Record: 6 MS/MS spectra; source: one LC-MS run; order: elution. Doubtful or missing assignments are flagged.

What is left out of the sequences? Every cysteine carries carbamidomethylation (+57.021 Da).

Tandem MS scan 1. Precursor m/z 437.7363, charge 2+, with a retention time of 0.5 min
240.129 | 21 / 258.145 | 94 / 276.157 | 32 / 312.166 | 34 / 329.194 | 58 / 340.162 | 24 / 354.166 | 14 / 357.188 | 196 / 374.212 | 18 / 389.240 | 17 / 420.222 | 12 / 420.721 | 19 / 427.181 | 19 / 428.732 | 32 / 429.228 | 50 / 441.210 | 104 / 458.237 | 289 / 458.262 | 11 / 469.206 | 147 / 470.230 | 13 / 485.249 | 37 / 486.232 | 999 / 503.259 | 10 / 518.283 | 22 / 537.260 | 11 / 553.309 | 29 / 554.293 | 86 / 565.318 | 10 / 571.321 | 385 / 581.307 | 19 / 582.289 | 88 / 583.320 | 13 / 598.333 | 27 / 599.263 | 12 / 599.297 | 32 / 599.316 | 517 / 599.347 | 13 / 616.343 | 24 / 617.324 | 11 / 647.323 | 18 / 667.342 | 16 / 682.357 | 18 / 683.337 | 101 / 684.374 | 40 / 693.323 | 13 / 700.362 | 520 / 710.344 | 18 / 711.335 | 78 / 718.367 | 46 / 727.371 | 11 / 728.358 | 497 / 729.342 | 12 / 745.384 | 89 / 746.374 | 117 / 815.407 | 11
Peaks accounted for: y2-H2O 258.145; y2 276.157; a3 329.194; b3-NH3 340.162; b3 357.188; y3 389.240; precursor-H2O++ 428.732; a4 458.237; b4-NH3 469.206; b4 486.232; y4 518.283; a5 571.321; b5-H2O 581.307; b5-NH3 582.289; b5 599.316; y5 647.323; a6 700.362; b6-H2O 710.344; b6-NH3 711.335; y6 718.367; b6 728.358
Possible peptides:
- RAEEIEK [toss-up]
- RAEELEK [toss-up]
Measured neutral mass: 873.458 Da

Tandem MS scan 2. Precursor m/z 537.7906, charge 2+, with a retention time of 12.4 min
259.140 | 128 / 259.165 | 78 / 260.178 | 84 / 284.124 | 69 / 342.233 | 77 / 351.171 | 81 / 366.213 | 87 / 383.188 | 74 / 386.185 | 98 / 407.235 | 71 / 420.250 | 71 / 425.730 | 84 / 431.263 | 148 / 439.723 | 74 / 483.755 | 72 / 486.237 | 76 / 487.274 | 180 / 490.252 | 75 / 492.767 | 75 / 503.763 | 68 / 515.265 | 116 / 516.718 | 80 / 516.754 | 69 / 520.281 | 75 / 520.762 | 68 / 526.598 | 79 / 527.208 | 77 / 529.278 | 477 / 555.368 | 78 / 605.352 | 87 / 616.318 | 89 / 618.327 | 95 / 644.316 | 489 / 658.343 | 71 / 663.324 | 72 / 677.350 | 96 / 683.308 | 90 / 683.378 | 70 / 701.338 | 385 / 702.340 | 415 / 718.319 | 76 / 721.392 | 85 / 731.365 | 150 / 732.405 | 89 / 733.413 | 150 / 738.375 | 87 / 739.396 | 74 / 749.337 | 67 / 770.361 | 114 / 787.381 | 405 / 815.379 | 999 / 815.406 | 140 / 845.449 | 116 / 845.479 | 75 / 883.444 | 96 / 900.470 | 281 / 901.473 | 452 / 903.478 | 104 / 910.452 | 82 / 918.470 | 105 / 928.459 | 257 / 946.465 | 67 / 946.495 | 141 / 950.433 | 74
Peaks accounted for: b6++ 351.171; y4 431.263; a4 487.274; b4 515.265; precursor-NH3++ 529.278; a5 616.318; b5 644.316; b6 701.338; a7 787.381; b7 815.379; y8-H2O 900.470; b8-H2O 910.452; y8 918.470; b8 928.459
Possible peptides:
- RATWEGNLK [likely]
Measured neutral mass: 1073.567 Da

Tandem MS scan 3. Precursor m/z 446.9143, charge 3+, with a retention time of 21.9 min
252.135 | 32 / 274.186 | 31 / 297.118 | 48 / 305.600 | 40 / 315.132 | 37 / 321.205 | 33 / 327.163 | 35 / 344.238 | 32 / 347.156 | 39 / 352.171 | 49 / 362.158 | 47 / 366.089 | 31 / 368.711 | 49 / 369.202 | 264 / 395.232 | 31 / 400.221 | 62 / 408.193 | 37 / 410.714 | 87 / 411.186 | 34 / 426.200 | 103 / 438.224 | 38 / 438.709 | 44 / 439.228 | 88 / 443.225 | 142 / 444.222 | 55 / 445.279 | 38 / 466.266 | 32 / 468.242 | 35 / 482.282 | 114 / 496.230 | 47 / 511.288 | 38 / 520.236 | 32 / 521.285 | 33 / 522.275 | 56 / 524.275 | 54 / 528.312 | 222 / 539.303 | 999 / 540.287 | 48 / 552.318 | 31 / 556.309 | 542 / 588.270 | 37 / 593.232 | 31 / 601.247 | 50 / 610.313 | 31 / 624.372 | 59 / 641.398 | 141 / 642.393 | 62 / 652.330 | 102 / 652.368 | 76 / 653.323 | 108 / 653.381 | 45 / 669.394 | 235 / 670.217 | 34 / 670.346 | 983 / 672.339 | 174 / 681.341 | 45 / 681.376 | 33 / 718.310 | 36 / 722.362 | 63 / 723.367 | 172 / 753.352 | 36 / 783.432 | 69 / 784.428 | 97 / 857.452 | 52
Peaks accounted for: internal EGQ-H2O 297.118; internal EGQ 315.132; y6-NH3++ 327.163; y3-NH3 352.171; y3 369.202; b4-NH3 426.200; b4 443.225; y4 482.282; y5-NH3 522.275; a5 528.312; y5 539.303; b5 556.309; a6 641.398; b6-NH3 652.368; y6-NH3 653.323; b6 669.394; y6 670.346; y7 783.432; b8 857.452
Possible peptides:
- KEGQLIMGIGHR [very likely]
Modifications: none
Intensity explained: 65%
Measured neutral mass: 1337.721 Da

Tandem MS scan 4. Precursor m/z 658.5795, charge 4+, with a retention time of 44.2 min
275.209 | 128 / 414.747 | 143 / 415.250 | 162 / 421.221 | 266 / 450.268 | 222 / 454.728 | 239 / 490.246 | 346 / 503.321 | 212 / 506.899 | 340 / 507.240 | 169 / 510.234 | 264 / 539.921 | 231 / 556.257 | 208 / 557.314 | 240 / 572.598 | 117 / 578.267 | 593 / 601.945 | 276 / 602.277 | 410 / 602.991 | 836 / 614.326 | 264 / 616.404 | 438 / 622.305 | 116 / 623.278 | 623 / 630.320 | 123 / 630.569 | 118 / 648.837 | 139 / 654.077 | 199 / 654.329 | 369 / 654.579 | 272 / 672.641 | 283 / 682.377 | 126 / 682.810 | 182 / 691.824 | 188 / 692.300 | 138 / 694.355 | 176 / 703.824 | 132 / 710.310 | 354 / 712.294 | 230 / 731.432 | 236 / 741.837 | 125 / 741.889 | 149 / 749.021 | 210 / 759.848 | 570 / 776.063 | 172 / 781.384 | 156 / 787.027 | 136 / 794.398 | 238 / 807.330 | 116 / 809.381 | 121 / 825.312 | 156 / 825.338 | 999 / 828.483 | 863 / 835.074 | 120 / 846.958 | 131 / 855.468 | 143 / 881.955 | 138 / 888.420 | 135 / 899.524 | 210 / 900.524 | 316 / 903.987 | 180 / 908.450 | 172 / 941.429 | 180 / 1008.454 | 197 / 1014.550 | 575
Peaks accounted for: no assignments
Possible peptides: no peptide assigned
Measured neutral mass: 2630.289 Da

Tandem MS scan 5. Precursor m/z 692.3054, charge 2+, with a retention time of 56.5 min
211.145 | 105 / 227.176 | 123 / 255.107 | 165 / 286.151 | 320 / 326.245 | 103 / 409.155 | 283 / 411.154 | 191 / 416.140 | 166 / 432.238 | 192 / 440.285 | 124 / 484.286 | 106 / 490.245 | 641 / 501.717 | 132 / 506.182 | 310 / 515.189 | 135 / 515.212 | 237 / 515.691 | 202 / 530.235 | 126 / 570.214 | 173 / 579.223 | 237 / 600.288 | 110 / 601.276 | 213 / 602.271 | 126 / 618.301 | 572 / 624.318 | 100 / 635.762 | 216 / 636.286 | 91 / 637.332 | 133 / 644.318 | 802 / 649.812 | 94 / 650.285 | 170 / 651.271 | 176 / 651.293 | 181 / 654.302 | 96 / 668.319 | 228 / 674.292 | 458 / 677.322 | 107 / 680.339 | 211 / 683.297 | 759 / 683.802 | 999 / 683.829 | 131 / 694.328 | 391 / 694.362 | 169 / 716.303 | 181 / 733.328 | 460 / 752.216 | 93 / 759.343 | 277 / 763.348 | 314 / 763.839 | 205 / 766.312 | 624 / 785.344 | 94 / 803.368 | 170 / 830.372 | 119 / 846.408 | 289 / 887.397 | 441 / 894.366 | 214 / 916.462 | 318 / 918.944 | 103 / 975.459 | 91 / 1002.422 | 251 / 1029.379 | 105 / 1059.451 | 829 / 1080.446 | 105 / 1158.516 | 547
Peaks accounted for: y4 490.245; y5-H2O 600.288; y5-NH3 601.276; y5 618.301; b5 651.271; precursor-H2O++ 683.297; precursor-NH3++ 683.802; y6-NH3 716.303; y6 733.328; b6 766.312; b7 894.366
Possible peptides:
- DIYVCDQSNNR [long shot]
Measured neutral mass: 1382.596 Da

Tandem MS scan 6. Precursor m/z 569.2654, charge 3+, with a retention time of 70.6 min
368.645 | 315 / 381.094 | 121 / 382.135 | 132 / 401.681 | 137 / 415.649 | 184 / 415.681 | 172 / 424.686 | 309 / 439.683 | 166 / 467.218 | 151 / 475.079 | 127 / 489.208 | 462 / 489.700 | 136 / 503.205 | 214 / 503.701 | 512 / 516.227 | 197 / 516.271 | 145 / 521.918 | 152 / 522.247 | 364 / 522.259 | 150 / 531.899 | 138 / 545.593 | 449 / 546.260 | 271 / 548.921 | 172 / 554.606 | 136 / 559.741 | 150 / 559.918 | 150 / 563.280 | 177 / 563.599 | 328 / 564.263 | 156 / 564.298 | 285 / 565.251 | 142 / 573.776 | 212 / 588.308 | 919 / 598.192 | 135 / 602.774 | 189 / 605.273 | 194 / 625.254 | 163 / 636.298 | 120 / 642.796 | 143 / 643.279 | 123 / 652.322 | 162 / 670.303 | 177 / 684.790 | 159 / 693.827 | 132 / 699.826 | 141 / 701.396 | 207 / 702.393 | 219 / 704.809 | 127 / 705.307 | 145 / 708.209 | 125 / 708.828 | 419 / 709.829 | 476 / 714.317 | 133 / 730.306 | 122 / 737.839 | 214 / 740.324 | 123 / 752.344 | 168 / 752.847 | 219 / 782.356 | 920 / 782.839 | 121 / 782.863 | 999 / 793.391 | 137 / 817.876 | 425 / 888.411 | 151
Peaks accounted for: no assignments
Possible peptides: none found
Measured neutral mass: 1704.774 Da

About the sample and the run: In terms of species, the sample is from Adineta vaga. Sample conditions: material: whole animal soluble protein extract. Protease: trypsin. Analysis was carried out on timsTOF Pro.